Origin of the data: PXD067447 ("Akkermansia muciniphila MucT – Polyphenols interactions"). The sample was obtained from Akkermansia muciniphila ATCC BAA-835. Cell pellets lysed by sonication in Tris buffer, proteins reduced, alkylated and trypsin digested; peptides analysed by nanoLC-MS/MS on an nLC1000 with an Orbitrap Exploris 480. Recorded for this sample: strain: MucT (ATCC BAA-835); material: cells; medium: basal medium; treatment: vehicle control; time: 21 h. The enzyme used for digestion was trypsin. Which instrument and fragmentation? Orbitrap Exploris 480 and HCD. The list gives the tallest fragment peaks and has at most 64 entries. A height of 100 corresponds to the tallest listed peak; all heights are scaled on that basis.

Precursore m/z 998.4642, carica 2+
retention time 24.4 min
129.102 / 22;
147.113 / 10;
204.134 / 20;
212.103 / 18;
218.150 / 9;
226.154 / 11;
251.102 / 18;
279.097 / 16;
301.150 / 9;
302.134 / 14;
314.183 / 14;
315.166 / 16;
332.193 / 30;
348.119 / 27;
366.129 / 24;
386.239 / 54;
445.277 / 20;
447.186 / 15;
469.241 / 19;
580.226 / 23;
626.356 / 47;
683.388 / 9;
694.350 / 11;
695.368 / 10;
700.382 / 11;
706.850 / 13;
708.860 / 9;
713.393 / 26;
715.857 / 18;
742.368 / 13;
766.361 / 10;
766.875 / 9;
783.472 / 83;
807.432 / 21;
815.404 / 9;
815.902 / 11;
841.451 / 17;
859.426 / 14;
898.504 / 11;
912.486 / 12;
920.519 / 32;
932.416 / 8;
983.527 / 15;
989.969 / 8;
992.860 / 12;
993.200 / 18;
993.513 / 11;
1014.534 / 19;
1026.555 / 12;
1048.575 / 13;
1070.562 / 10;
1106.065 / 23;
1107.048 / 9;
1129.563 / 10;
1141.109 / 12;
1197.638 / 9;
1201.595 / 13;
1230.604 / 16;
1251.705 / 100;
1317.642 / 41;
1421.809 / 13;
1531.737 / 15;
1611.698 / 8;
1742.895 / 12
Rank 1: DYSVDVSTDGEKWQPAAK
Posterior probability: 90%
Lower-ranked matches: none in contention
Molecular formula: C87H130N22O32; Precursor error: -4.2 ppm; Intensity explained: 33%; Protein match: beta-galactosidase (Amuc_0824, B2UQC2); Position in protein: 1198-1215; Taxon: Akkermansia muciniphila; Precursor neutral mass: 1994.914 Da; Residues the ladder does not order: D1-Y2, G10-K12, W13-Q14, P15-A16
Peak annotations: 129.102: y1-H2O; 147.113: y1; 218.150: y2; 251.102: a2; 279.097: b2; 302.134: int(SVD); 315.166: int(GEK); 348.119: b3-H2O; 366.129: b3; 386.239: y4; 447.186: b4-H2O; 580.226: b5; 700.382: y6; 708.860: y13 2+; 815.902: y15 2+; 859.426: y16 2+; 1014.534: y9; 1129.563: y10; 1230.604: y11; 1317.642: y12; 1531.737: y14